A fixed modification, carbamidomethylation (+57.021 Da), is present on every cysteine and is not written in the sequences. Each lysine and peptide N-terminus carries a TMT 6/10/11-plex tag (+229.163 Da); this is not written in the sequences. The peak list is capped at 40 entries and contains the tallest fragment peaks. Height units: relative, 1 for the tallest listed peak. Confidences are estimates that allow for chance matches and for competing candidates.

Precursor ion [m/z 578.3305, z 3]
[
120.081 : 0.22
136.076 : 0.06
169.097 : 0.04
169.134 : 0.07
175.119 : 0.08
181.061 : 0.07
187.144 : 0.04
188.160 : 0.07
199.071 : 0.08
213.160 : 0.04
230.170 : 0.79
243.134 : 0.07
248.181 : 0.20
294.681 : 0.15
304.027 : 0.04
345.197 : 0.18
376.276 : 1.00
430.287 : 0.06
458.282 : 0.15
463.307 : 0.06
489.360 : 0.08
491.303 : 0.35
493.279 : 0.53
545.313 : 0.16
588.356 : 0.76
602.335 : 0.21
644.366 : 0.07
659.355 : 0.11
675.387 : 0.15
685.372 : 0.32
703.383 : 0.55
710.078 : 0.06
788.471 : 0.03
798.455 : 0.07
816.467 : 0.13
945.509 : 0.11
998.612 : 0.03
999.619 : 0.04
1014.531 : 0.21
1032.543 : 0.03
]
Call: DLSGTLESIPDK [firm, 99%]
Modifications: only the fixed ones
Elemental formula: C70[13C]8H131N15[15N]2O26
Backbone bonds with an ion: 11 of 11
Protein: Apolipoprotein C-I (Apoc1, P34928)
Position in protein: 29-40
Peptide ends: one end was not made by the enzyme
Stretches of unproven order: none
Fragment ions:
230.170 → whole tag
243.134 → LE internal
294.681 → y3²⁺
345.197 → b1
376.276 → y1
430.287 → a2
458.282 → b2
491.303 → y2
545.313 → b3
588.356 → y3
602.335 → b4
675.387 → a5
685.372 → b5-H2O
703.383 → b5
788.471 → y5
798.455 → b6-H2O
816.467 → b6
945.509 → b7
1014.531 → b8-H2O
1032.543 → b8

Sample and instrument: The sample is from Mus musculus. Conditions of this sample: material: liver. For digestion, trypsin was used. The instrument was Q Exactive HF.